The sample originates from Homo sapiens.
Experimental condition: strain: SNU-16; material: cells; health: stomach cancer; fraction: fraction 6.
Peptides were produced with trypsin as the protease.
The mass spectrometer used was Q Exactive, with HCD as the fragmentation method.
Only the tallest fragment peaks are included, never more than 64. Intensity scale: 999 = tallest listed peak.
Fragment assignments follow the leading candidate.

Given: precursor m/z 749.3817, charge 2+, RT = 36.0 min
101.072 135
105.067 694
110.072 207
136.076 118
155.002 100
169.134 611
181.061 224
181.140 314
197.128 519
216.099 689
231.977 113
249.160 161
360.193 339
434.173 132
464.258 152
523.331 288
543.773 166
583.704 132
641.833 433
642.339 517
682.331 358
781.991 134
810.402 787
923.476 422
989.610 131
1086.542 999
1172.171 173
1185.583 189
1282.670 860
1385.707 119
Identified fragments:
101.072	Imm-Q
110.072	Imm-H
136.076	Imm-Y
169.134	int PV-CO
181.140	y1
197.128	int PV
216.099	b2
360.193	int PVY
543.773	y8 2+
641.833	y10 2+
642.339	y10 2+ M+1
682.331	y5
810.402	y6
923.476	y7
1086.542	y8
1282.670	y10
Peptide: SQPVYIQYSNHR[Label:13C(6)]
How sure: 0.99
Modifications: a heavy SILAC label on R12
Formula: C60[13C]6H98N20O20
Precursor error: +1.4 ppm
Matched intensity: 73%
Bonds covered: 6 of 11
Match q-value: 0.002
Order not shown by the fragments: S1-Q2, P3-V4, Y8-H11